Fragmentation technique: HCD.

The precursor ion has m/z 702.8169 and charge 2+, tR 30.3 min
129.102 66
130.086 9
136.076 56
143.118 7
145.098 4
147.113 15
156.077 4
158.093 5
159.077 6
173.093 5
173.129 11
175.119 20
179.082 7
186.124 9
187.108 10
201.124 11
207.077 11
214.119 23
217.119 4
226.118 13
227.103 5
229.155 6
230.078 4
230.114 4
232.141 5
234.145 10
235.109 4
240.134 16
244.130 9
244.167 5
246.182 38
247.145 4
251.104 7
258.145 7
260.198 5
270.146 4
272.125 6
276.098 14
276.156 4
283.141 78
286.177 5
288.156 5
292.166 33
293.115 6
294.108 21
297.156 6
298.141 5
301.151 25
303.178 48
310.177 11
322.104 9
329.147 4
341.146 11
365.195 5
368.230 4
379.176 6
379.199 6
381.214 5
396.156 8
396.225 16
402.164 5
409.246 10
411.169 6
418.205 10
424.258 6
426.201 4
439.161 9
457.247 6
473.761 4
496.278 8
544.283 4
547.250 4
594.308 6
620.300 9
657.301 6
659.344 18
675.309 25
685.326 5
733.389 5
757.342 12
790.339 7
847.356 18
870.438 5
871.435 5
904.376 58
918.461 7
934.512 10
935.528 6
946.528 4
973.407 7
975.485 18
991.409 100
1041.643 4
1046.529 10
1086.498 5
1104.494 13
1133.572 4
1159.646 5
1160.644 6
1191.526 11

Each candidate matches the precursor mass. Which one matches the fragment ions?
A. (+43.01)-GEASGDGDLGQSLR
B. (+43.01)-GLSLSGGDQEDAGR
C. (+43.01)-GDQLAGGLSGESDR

Choice B, (+43.01)-GLSLSGGDQEDAGR.

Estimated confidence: very likely, 90%
Peaks accounted for: 158.093: y1-NH3, 175.119: y1, 186.124: a2, 214.119: b2, 230.078: GGD internal, 232.141: y2, 240.134: LSG-H2O internal, 258.145: LSG internal, 270.146: SLS-H2O internal, 283.141: b3-H2O, 288.156: SLS internal, 301.151: b3, 303.178: y3, 396.225: b4-H2O, 418.205: y4, 547.250: y5, 657.301: y6-H2O, 675.309: y6, 790.339: y7, 847.356: y8, 904.376: y9, 973.407: y10-H2O, 991.409: y10, 1104.494: y11, 1191.526: y12